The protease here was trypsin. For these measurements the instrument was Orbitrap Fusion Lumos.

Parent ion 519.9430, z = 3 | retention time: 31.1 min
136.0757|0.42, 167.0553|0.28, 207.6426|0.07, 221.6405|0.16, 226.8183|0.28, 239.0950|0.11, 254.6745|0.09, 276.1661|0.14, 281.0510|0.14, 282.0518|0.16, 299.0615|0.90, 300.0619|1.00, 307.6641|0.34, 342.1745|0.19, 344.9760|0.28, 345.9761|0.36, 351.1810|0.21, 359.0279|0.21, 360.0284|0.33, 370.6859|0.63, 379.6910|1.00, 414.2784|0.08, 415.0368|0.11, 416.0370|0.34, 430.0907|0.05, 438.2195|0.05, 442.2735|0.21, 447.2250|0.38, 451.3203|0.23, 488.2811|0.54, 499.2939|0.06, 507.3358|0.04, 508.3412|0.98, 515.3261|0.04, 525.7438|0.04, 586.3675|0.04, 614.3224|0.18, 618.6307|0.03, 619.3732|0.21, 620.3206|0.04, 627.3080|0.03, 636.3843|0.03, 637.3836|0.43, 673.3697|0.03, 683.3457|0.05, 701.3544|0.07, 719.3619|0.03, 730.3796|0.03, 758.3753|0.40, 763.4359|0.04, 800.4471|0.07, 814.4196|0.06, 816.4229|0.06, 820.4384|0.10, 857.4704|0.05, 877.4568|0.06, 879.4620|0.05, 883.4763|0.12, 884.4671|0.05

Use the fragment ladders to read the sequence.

The precursor at m/z 519.9430, charge 3+, has a neutral mass of 1556.807 Da.

Start at 19.018 (water plus a proton) and follow the y series from the C-terminus:
y1 451.3203: +432.3025 = K(+304.21)
y2 508.3412: +57.0209 = G
y3 637.3836: +129.0424 = E
y4 800.4471: +163.0635 = Y
y5 857.4704: +57.0233 = G
What remains between the final y ion and the whole peptide (MH+)? 700.34 = residues not identified by this step

b-ion series, N-terminus onward, starting at 1.007 (a proton):
b1 442.2735: +441.2662 = H with the terminal +304.21
b2 499.2939: +57.0204 = G
b3 614.3224: +115.0285 = D
b4 701.3544: +87.0320 = S
b5 758.3753: +57.0209 = G

The matching peptide is [TMTpro]-HGDSGYEGK[TMTpro]; 1556.808 Da is its calculated mass.

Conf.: confident, 99%
Assignments: 451.32 y1 +K[TMTpro], 508.34 y2 +G, 254.67 y2(2+), 637.38 y3 +E, 800.45 y4 +Y, 857.47 y5 +G, 442.27 b1 +[TMTpro]-H, 221.64 b1(2+), 499.29 b2 +G, 614.32 b3 +D, 307.66 b3(2+), 701.35 b4 +S, 351.18 b4(2+), 758.38 b5 +G, 379.69 b5(2+), 525.74 b7(2+) +YE, 619.37 y3-H2O, 683.35 b4-H2O, 342.17 b4-H2O(2+), 370.69 b5-H2O(2+), 414.28 a1, 730.38 a5, 136.08 immonium Y